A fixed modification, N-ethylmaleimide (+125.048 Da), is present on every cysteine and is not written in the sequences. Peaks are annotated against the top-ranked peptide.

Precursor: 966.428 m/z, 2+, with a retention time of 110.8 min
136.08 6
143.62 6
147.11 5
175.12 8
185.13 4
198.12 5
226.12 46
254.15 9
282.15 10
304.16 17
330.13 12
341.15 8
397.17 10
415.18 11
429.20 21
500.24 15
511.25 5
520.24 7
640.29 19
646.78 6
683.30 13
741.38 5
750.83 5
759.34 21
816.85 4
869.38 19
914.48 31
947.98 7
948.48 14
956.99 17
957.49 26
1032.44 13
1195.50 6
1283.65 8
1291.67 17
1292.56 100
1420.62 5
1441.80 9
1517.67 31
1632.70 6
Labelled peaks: imm. Y at 136.08 | y1+ at 175.12 | int PQ-CO at 198.12 | int PQ at 226.12 | b3-H2O+ at 282.15 | y2+ at 304.16 | int DPQ at 341.15 | b4-H2O+ at 397.17 | b4+ at 415.18 | y4+ at 520.24 | b6+ at 640.29 | y9++ at 646.78 | y5+ at 683.30 | y11-NH3++ at 750.83 | y11++ at 759.34 | y12++ at 816.85 | y6+ at 869.38 | y7+ at 1032.44 | y8+ at 1195.50 | y9+ at 1292.56 | y10+ at 1420.62 | y11+ at 1517.67 | y12+ at 1632.70
Call: EGIDPQPYYWYTDQ[+0.9840]R
Assignment confidence: 99%
Modifications: deamidation on Q14 | Formula: C89H118N20O29 | Calculated mass: 1930.8374 Da | Bond coverage: 11 of 14 | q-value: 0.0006 | Protein match: Asparagine--tRNA ligase, cytoplasmic (AsnRS, Q9V434) | Precursor neutral mass: 1930.841 Da

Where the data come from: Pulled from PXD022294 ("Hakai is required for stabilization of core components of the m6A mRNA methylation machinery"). Species sampled: Drosophila melanogaster. Sample conditions: strain: S2R+; material: cells; silac mix: Hakai knockdown (heavy) vs lacZ control knockdown (light), forward. The sample was digested using trypsin. The spectra come from Q Exactive Plus, and fragmentation was by HCD.